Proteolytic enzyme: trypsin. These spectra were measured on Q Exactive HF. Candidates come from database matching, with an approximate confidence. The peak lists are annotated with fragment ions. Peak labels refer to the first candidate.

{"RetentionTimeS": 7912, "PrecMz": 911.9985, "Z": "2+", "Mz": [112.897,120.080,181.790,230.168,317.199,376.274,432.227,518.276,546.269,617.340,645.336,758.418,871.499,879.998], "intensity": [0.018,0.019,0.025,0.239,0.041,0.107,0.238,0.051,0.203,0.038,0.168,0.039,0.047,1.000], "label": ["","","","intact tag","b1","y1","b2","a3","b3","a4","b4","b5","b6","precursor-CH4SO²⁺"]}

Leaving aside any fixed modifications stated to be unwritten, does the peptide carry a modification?
The answer is yes: a TMT 6/10/11-plex tag on the N-terminus, oxidation on M8 and a TMT 6/10/11-plex tag on K13.

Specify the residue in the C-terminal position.
Lysine [K].

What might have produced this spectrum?
[+229.1629]-SDNVLLGM[+15.9949]EGSVK[+229.1629] - 99%